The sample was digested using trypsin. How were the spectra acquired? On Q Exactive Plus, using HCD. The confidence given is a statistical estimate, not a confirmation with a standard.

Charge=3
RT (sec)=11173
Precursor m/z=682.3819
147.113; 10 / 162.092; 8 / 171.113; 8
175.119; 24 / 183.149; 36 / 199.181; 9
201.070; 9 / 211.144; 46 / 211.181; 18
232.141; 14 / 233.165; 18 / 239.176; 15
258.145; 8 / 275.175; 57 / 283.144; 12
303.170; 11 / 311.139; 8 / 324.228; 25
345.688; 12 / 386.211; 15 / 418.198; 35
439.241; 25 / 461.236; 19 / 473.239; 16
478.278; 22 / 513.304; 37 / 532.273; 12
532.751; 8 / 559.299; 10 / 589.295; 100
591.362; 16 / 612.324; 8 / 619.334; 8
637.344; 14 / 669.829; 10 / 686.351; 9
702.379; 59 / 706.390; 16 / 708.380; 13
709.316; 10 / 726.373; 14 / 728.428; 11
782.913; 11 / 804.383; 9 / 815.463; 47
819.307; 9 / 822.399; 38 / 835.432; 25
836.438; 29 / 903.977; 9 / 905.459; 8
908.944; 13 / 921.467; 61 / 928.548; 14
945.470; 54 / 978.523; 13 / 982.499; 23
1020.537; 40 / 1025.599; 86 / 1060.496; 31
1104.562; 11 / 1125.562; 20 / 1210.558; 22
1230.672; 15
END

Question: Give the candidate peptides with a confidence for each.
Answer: SKENSYLVVPLILGAGEQK (confident, 99%)

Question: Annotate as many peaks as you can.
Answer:
  589.295 y6
  1025.599 y10
  921.467 b8
  702.379 y7
  815.463 y8
  211.144 int PL
  1020.537 b9
  822.399 b7
  513.304 y10^2
  183.149 int PL-CO
  324.228 int PLI
  461.236 y4
  1230.672 b11
  928.548 y9
  532.273 y5
  709.316 b6
  147.113 y1
  559.299 b10^2
  804.383 b7-H2O
  258.145 y2-NH3
  171.113 int LG
Likely also present: RNPAPTAQC[Nethylmaleimide]FEDIFVGR [z=3] - y1 175.119, y2 232.141, b4 439.241, y4 478.278, y5 591.362, b6 637.344, y6 706.390, b7 708.380, y7 835.432, b8 836.438, y8 982.499, y9 1210.558